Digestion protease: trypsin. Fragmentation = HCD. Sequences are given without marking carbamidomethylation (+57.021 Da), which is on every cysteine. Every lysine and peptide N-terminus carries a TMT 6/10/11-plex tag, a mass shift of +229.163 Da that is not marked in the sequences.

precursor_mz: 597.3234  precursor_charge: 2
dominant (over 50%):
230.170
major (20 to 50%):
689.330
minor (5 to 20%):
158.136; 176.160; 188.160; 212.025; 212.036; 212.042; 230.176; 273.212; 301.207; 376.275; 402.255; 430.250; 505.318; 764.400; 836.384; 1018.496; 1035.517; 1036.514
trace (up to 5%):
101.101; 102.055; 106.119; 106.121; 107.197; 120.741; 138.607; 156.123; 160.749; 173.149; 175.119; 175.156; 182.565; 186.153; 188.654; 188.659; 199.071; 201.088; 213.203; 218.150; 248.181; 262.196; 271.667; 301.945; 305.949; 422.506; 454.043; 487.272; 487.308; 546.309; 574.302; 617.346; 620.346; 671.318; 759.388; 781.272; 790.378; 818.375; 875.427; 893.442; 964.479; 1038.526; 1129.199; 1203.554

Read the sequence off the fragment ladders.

Taking the precursor at m/z 597.3234 with its charge of 2+, we get a neutral mass of 1192.632 Da.

The y ladder begins at 19.018 (water plus a proton) and is read from the C-terminus:
y1 376.275: +357.257 = K(+229.16)
y2 505.318: +129.043 = E
y3 620.346: +115.028 = D
y5 764.400: +144.054 = a gap that could be G + S
y6 893.442: +129.042 = E
Final y -> MH+: 300.20 = A with the terminal +229.16

b series, reading in from the N-terminus, initial value a proton (1.007):
b1 301.207: +300.200 = A with the terminal +229.16
b2 430.250: +129.043 = E
b3 487.272: +57.022 = G
b4 574.302: +87.030 = S
b5 689.330: +115.028 = D
b6 818.375: +129.045 = E
Between the last b ion and the whole peptide (MH+ - H2O): 357.25 = K(+229.16)

Match: AEGSDEK, calculated mass 1192.634 Da.

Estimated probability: 0.99
Ion assignments:
102.06,immonium E
230.17,whole tag
273.21,a1
301.21,b1
376.28,y1
402.26,a2
430.25,b2
487.27,b3
487.31,y2-H2O
505.32,y2
546.31,a4
574.30,b4
620.35,y3
671.32,b5-H2O
689.33,b5
764.40,y5
790.38,a6
818.38,b6
875.43,y6-H2O
893.44,y6